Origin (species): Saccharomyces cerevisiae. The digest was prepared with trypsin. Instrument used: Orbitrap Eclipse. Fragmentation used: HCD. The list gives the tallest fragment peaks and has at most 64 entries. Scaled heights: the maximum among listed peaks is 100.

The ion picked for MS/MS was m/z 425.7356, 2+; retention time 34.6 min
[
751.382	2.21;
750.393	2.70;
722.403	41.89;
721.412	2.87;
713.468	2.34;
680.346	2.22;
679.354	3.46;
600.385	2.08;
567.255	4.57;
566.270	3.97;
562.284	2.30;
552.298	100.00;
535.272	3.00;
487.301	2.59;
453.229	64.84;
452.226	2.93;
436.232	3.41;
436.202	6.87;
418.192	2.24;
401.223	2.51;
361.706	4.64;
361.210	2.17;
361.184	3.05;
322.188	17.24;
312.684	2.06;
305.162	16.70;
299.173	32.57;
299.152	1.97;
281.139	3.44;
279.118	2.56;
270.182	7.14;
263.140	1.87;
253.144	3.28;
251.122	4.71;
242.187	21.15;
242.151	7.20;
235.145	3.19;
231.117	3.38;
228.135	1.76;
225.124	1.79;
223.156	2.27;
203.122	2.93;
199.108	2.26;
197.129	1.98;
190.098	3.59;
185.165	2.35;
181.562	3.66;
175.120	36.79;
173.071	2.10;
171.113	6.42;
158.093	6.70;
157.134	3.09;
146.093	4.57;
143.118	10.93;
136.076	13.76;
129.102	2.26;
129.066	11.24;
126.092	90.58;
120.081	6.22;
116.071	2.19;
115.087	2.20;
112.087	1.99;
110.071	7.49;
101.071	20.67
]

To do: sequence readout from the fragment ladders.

From precursor m/z 425.7356 and charge 2+, the neutral mass comes to 849.457 Da.

For the y series, read from the C-terminus and start from water plus a proton (19.018):
y1 175.120: +156.102 = R
y2 322.188: +147.068 = F
y3 453.229: +131.041 = M
y4 552.298: +99.069 = V
y 722.403: +170.105 = a gap (could be A + V, or G + L/I, in either order)
Last y ion to MH+: 128.06 = a gap (could be Q, or A + G, in either order)

b ions read from the N-terminal end; the starting point is a proton (1.007):
b 129.066: +128.059 = a gap (could be Q, or A + G, in either order)
b 299.173: +170.107 = a gap (could be A + V, or G + L/I, in either order)

Reading, N- to C-terminus: <128.059><170.107>VMFR (unresolved stretches are given as masses).

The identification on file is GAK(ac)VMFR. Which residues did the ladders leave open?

128.059 = GA (calculated 128.059)
170.107 = K(ac) (calculated 170.106)
The whole peptide comes to 849.453 Da, against 849.457 measured.

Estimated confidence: 99%
Assigned peaks:
| m/z | ion |
|---|---|
| 175.120 | y_1 |
| 322.188 | y_2 |
| 453.229 | y_3 |
| 552.298 | y_4 |
| 722.403 | y_5 |
| 361.706 | y_5(2+) |
| 129.066 | b_2 |
| 299.173 | b_3 |
| 158.093 | y_1-17 |
| 305.162 | y_2-17 |
| 436.202 | y_3-17 |
| 535.272 | y_4-17 |
| 101.071 | a_2 |
| 203.122 | internal VM-28 |
| 231.117 | internal VM |
| 242.151 | internal AK(ac) |
| 242.187 | internal K(ac)V-28 |
| 251.122 | internal MF-28 |
| 270.182 | internal K(ac)V |
| 279.118 | internal MF |
| 401.223 | internal K(ac)VM |
| 112.087 | R-17 immonium |
| 120.081 | F immonium |
| 126.092 | K(ac)-17 immonium |
| 143.118 | K(ac) immonium |